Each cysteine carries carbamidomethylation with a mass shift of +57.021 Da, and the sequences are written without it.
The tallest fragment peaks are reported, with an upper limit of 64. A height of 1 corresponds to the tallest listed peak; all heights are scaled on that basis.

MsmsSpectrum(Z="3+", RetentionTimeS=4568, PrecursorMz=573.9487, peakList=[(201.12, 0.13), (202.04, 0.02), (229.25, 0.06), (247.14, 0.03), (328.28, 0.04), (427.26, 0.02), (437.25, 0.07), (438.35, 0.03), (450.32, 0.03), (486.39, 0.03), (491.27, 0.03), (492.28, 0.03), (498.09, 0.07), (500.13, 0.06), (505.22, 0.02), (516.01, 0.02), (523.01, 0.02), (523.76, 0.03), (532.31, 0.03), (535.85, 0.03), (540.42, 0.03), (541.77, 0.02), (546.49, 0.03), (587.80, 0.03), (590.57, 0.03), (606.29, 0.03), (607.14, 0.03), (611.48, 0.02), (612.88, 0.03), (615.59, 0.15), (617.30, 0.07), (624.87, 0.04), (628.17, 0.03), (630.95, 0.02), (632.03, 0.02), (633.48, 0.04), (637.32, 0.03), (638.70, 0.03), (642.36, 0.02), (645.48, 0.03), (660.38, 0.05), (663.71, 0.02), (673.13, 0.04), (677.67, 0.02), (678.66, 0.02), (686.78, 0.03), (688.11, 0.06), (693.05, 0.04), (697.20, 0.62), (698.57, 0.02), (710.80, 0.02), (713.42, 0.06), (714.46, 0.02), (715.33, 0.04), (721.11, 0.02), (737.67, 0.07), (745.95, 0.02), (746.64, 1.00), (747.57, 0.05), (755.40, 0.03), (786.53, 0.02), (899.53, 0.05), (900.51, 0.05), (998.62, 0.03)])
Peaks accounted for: 437.25: y(4); 713.42: y(6); 615.59: y(11) 2+; 697.20: y(12) 2+; 746.64: y(13) 2+; 229.25: b(2); 328.28: b(3); 491.27: b(4); 201.12: a(2)
Assignment: DIVYESATKYLSGHH
Assignment confidence: fairly confident
Other candidates: -
Modified residues: none
Formula: C77H114N20O25
Calculated monoisotopic mass: 1718.8264 Da
Intensity explained: 54%
Bond coverage: 5 of 14
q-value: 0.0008
Protein's organism: Schizosaccharomyces pombe
Observed mass: 1718.824 Da
Order not shown by the fragments: D1-I2, E5-K9, Y10-L11, S12-H15

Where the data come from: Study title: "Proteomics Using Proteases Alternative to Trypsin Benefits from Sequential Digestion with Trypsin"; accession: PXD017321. This sample is of Schizosaccharomyces pombe OY26 origin. The sample: strain: oy26; material: whole cell lysate; extract: in-gel digest with AspN. The digest was prepared with Asp-N. Run on LTQ Orbitrap Elite, fragmented with CID. Fragment tolerance: 0.5 m/z.